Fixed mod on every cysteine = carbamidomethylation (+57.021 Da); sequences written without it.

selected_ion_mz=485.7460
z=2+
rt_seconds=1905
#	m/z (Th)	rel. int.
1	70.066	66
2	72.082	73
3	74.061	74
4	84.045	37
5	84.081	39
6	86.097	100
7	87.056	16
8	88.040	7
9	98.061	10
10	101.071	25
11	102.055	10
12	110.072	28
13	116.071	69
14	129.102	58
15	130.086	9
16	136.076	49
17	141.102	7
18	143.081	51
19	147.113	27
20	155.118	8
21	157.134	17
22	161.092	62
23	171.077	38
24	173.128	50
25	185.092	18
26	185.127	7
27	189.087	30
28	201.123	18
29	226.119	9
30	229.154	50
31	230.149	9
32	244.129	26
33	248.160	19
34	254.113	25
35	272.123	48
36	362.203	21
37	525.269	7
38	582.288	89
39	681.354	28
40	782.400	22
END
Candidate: STTVGYNTK
ID confidence: very high
Runners-up: none in contention
Chemical formula: C41H67N11O16
Error: +0.7 ppm
Matched intensity: 53%
Cleavages seen: 7 of 8
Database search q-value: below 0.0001
Species: Danio rerio
Precursor neutral mass: 969.477 Da
Residues whose order the peaks leave open: S1-T2
Peak labels: 147.113 = y1; 248.160 = y2; 362.203 = y3; 525.269 = y4; 582.288 = y5; 681.354 = y6; 782.400 = y7; 189.087 = b2; 129.102 = y1-H2O; 130.086 = y1-NH3; 230.149 = y2-H2O; 171.077 = b2-H2O; 272.123 = b3-H2O; 161.092 = a2; 72.082 = immonium V; 74.061 = immonium T; 84.081 = immonium K-NH3; 87.056 = immonium N; 136.076 = immonium Y

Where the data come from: The sample analysed here came from Danio rerio. Sample details: material: whole larvae; time: 6 days post fertilization. The digest was prepared with trypsin. Instrument = Q Exactive.